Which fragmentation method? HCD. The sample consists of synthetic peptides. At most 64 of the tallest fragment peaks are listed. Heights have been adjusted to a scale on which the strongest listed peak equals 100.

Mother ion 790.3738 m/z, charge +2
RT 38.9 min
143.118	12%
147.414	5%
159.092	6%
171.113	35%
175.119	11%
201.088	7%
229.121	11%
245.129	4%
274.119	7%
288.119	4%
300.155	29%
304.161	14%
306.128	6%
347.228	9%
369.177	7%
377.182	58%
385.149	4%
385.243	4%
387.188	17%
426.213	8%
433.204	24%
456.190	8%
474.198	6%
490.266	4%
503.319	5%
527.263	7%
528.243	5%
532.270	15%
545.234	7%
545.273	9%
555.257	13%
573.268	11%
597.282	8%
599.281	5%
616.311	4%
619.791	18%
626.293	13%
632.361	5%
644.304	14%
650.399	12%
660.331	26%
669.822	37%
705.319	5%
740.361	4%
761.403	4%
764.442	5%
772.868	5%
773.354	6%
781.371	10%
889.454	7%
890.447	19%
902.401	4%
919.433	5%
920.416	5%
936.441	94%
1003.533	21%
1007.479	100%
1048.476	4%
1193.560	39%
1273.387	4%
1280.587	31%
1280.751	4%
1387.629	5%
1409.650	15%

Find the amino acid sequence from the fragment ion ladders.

Precursor at m/z 790.3738 and 2+, hence neutral mass 1578.733 Da.

y ladder (C-terminus first), start = water + proton (19.018):
y1 175.119: +156.101 = R
y2 304.161: +129.042 = E
y3 433.204: +129.043 = E
y4 532.270: +99.066 = V
y5 660.331: +128.061 = Q
y7 936.441: +276.110 = a gap that could be E + F
y8 1007.479: +71.038 = A
y9 1193.560: +186.081 = W
y10 1280.587: +87.027 = S
Going from the last y ion to the whole peptide (MH+): 299.15 = a gap that could be L/I + W

b series, reading in from the N-terminus, initial value a proton (1.007):
b2 171.113: +170.106 = a gap that could be A + V, or G + L/I
b3 300.155: +129.042 = E
b4 387.188: +87.033 = S
b5 573.268: +186.080 = W
b6 644.304: +71.036 = A
b8 920.416: +276.112 = a gap that could be E + F
b9 1048.476: +128.060 = Q

Sequence with mass gaps: {170.106}ESWA{276.112}QVEER.

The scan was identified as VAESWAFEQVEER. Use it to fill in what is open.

VA accounts for the 170.106 gap (calc. 170.106).
FE accounts for the 276.112 gap (calc. 276.111).
Calculated mass 1578.731 Da; observed 1578.733 Da.

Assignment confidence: 99%
Matched peaks:
1007.48 y8
936.44 y7
1193.56 y9
171.11 b2
1280.59 y10
300.16 b3
660.33 y5
433.20 y3
387.19 b4
532.27 y4
304.16 y2
644.30 b6
626.29 b6-H2O
555.26 b5-H2O
143.12 a2
573.27 b5
175.12 y1
781.37 prec-H2O(2+)
545.27 a5
597.28 y9(2+)
201.09 int. AE
369.18 b4-H2O
274.12 int. SW
474.20 int. AESW
159.09 imm W
705.32 y11(2+)
920.42 b8
1048.48 b9
616.31 a6
902.40 b8-H2O
288.12 int. AES